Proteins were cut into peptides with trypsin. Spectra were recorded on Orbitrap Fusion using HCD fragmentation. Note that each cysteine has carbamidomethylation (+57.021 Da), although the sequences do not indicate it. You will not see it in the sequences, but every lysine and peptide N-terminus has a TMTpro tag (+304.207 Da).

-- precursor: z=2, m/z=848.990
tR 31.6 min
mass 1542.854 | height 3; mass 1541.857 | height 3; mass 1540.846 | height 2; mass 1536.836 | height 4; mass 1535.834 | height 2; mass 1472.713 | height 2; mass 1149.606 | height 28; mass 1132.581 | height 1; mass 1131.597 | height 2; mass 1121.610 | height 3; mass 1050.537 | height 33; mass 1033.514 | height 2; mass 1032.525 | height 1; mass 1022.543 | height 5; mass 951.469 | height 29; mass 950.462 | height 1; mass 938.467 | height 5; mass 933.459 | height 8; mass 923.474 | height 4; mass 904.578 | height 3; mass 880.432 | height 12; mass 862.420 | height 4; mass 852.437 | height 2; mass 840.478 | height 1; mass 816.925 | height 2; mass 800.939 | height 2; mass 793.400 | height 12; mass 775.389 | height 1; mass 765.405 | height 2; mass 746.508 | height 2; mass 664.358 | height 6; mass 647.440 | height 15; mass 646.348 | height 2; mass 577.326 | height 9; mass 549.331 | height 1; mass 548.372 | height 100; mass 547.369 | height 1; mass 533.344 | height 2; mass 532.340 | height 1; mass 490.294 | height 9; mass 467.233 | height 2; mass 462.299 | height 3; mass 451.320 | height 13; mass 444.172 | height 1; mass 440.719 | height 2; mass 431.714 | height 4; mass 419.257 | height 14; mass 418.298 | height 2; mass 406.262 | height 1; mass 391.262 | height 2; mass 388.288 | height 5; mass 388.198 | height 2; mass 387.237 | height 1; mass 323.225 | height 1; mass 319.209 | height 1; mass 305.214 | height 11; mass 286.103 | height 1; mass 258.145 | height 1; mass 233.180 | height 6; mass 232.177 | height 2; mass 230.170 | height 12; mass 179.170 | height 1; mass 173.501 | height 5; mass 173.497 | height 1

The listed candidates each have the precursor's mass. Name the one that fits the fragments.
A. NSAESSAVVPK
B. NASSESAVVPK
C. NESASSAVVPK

B - NASSESAVVPK. Matches among the b and y ions: 12 for A, 14 for B and 11 for C.

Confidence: 0.99
Labelled peaks:
mz,ion
548.37,y2
1050.54,b8
951.47,b7
1149.61,b9
647.44,y3
419.26,b1
451.32,y1
880.43,b6
793.40,b5
305.21,tag ion
490.29,b2
577.33,b3
933.46,b7-H2O
664.36,b4
1022.54,a8
923.47,a7
862.42,b6-H2O
462.30,a2
1121.61,a9
904.58,y6
765.41,a5
1131.60,b9-H2O
391.26,a1
1033.51,b8-NH3
646.35,b4-H2O
852.44,a6
746.51,y4
549.33,a3
258.15,internal-SAV
1032.53,b8-H2O
1132.58,b9-NH3
775.39,b5-H2O
840.48,precursor-NH3++